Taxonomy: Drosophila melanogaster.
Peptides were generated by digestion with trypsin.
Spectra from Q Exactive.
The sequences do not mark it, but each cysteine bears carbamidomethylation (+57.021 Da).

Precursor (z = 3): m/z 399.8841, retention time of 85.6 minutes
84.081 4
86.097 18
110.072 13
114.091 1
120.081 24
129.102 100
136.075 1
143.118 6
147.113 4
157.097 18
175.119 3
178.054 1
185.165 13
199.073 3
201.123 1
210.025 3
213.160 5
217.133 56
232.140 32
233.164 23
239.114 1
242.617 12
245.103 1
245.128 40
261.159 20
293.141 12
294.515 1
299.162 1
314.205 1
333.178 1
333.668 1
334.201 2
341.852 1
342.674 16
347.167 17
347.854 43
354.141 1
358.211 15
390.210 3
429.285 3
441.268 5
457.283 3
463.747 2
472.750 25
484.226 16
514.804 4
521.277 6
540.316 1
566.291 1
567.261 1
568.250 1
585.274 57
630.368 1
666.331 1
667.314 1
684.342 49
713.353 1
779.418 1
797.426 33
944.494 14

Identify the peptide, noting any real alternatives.
- GVPFLVTHDGR, very strong

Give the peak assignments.
y1+ = 175.12; y2+ = 232.14; y3+ = 347.17; y4+ = 484.23; y4++ = 242.62; y5+ = 585.27; y5++ = 293.14; y6+ = 684.34; y6++ = 342.67; y7+ = 797.43; y8+ = 944.49; y8++ = 472.75; y9++ = 521.28; y9+++ = 347.85; b2+ = 157.10; y5-H2O+ = 567.26; y5-NH3+ = 568.25; y6-H2O+ = 666.33; y6-NH3+ = 667.31; y6-H2O++ = 333.67; y7-H2O+ = 779.42; y7-H2O++ = 390.21; y8-H2O++ = 463.75; a2+ = 129.10; int(LV-CO) = 185.17; int(VT) = 201.12; int(LV) = 213.16; int(PF-CO) = 217.13; int(FL-CO) = 233.16; int(TH) = 239.11; int(PF) = 245.13; int(FL) = 261.16; int(LVT) = 314.21; int(THD) = 354.14; int(PFL) = 358.21; int(VPFL) = 457.28; imm L/I = 86.10; imm H = 110.07; imm F = 120.08